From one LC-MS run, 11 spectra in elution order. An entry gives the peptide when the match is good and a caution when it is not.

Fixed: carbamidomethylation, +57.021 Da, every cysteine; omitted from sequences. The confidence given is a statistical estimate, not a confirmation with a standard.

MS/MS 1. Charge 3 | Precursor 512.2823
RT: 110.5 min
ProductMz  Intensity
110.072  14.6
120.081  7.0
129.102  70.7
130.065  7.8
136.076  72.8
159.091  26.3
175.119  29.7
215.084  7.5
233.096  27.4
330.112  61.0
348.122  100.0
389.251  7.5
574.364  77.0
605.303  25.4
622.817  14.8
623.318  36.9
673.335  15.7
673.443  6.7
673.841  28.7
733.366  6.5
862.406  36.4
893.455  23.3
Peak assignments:
y1: 175.119
y3: 389.251
y5: 574.364
y6: 673.443
b5: 605.303
b6: 733.366
b7: 862.406
imm Y: 136.076
ID: DRGLYQEVGKLTR (prob. 0.99)

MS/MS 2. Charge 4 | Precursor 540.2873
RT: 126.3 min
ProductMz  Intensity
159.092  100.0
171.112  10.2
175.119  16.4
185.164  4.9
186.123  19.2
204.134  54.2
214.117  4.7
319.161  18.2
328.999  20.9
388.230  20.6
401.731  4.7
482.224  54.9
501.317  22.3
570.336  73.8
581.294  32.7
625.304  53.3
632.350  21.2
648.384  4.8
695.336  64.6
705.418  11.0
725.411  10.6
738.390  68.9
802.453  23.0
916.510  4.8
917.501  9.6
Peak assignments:
y1: 175.119
y3: 388.230
y4: 501.317
y5: 648.384
y6: 705.418
y7: 802.453
y7²⁺: 401.731
ID: KMGKNPIVVNDCPGFLVNR (prob. 0.90)

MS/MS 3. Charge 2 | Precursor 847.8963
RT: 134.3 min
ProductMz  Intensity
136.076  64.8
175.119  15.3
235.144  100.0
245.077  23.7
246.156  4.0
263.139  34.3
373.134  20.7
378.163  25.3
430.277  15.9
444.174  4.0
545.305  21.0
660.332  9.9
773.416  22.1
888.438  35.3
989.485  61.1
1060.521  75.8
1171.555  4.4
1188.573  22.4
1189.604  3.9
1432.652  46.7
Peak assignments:
y1: 175.119
y2: 246.156
y4: 430.277
y5: 545.305
y6: 660.332
y7: 773.416
y8: 888.438
y9: 989.485
y10: 1060.521
y11: 1188.573
y13: 1432.652
b2: 263.139
b3: 378.163
y11-NH3: 1171.555
a2: 235.144
int. DE: 245.077
int. DEQ: 373.134
int. DEQA: 444.174
imm Y: 136.076
ID: YVDEQATDLDDALAR (prob. 0.99)

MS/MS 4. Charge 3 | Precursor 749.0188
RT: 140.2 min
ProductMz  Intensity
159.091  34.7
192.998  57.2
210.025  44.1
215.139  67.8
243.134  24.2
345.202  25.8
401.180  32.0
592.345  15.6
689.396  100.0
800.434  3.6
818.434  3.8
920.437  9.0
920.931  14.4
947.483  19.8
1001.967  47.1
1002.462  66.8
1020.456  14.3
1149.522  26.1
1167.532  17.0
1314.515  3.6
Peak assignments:
y5: 592.345
y6: 689.396
y6²⁺: 345.202
y7: 818.434
y8: 947.483
y15²⁺: 920.437
y16²⁺: 1001.967
b2: 243.134
b8: 1020.456
b9: 1167.532
y7-H2O: 800.434
b9-H2O: 1149.522
a2: 215.139
y15²⁺ 13C: 920.931
y16²⁺ 13C: 1002.462
ID: ELYIDRDDFMEEPPKGYK (prob. 0.45); alternatively EIYIDRDDFMEEPPKGYK (prob. 0.45)

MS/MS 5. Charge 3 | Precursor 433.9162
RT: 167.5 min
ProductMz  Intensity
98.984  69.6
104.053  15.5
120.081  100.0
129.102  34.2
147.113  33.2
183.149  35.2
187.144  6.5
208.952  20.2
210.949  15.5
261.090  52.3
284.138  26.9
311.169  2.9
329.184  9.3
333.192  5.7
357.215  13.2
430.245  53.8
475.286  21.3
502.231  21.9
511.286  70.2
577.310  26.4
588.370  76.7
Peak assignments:
y1: 147.113
y4: 475.286
y5: 588.370
b2: 261.090
b4: 502.231
y1-H2O: 129.102
int. LNT-H2O: 311.169
int. LNT: 329.184
imm M: 104.053
ID: MEIQPILNTIK (prob. 0.99)

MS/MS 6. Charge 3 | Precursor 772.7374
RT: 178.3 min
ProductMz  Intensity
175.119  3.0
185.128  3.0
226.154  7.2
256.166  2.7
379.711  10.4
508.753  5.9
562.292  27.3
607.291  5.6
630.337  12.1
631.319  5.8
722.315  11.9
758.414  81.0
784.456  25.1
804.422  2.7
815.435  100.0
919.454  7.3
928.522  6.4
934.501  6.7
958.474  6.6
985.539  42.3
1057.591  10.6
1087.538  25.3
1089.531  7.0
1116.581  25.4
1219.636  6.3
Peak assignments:
y1: 175.119
y5: 562.292
y7: 758.414
y7²⁺: 379.711
y8: 815.435
y9: 928.522
y10: 985.539
y11: 1116.581
b2: 185.128
b3: 256.166
b9: 804.422
b10: 919.454
b12: 1087.538
ID: IAAYASAGVDPAIMGIGPVSATQR (prob. 0.99)

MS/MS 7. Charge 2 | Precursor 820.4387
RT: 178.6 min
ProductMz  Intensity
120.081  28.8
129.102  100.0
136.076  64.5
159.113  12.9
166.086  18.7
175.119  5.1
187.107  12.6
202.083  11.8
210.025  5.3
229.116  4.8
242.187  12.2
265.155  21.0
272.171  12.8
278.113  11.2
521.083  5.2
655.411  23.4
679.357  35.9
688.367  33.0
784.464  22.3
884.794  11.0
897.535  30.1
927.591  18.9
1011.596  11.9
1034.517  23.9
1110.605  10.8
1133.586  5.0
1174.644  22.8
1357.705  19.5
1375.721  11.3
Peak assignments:
y1: 166.086
y2: 265.155
b2: 242.187
b6: 655.411
b7: 784.464
b8: 897.535
b10: 1011.596
b11: 1174.644
b13: 1375.721
b13²⁺: 688.367
b13-H2O: 1357.705
b13-H2O²⁺: 679.357
int. SV-CO: 159.113
int. SV: 187.107
int. NS: 202.083
int. YN: 278.113
imm F: 120.081
imm Y: 136.076
ID: IKSVQVELGGYNSVF (prob. 0.99)

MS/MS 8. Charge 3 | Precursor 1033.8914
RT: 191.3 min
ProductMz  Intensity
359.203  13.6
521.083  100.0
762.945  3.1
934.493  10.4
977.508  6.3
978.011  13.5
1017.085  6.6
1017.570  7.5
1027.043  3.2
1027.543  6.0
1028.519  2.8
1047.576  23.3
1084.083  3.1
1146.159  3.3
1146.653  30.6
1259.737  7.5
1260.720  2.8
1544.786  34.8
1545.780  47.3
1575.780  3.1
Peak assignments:
y3: 359.203
y8: 934.493
y9: 1047.576
y10: 1146.653
y11: 1259.737
y13²⁺: 762.945
y18²⁺: 1017.085
b13: 1575.780
b16²⁺: 977.508
b17²⁺: 1027.043
b16²⁺ 13C: 978.011
b17²⁺ 13C: 1027.543
ID: FTEFWVEKPKPADKHLVIYALLDSPR (prob. 0.90)

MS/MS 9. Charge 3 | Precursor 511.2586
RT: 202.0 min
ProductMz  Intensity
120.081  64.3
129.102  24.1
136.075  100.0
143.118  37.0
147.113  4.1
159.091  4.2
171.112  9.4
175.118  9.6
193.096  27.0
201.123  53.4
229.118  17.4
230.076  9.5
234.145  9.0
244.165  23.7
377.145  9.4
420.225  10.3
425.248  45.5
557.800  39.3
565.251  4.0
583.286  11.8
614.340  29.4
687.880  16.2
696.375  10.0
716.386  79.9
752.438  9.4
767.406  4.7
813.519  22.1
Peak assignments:
y1: 147.113
y2: 234.145
y3: 420.225
y4: 583.286
y5: 696.375
y6: 767.406
y1-H2O: 129.102
a2: 193.096
imm Y: 136.075
imm W: 159.091
ID: GYTCVALALYWSK (prob. 0.99)

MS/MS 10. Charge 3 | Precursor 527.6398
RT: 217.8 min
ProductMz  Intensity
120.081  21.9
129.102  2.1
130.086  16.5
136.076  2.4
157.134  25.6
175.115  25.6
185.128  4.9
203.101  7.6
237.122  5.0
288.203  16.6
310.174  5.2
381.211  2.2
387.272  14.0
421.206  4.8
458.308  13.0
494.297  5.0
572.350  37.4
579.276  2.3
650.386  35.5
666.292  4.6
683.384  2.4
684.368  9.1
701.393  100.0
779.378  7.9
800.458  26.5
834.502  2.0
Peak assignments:
y2: 310.174
y3: 381.211
y4: 494.297
y6: 650.386
y8: 834.502
b2: 185.128
y1-H2O: 129.102
y1-NH3: 130.086
a2: 157.134
imm Y: 136.076
ID: ALTYGGLAALGVLAYK (prob. 0.55); alternatively AITYGGLAALGVLAYK (prob. 0.25); alternatively ALTYGGLAALGVIAYK (prob. 0.10)

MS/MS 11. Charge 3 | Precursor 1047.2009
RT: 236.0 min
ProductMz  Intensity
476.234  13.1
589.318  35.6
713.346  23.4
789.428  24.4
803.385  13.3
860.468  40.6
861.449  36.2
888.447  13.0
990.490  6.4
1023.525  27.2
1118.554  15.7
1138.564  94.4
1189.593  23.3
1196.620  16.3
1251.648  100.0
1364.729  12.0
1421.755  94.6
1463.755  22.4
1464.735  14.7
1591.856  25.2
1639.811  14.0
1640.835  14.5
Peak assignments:
y4: 476.234
y5: 589.318
y7: 789.428
y8: 860.468
y9: 1023.525
y10: 1138.564
y11: 1251.648
y12: 1364.729
y13: 1421.755
y15: 1591.856
y24²⁺: 1196.620
b8: 861.449
b9: 990.490
b11: 1118.554
b12: 1189.593
b17²⁺: 803.385
b19²⁺: 888.447
ID: EVHDPLGLEGAAGSSQGLGLLDYATVLEAEK (prob. 0.99)

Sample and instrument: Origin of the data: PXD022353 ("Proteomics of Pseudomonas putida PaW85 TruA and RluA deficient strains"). The sample is from Pseudomonas putida KT2440. The sample: strain: PaW85 (KT2440 isogenic); material: whole cells; genotype: truA deletion; medium: M9 glucose + casamino acids; time: mid-log phase. The enzyme used for digestion was trypsin. Note that the instrument was LTQ Orbitrap XL.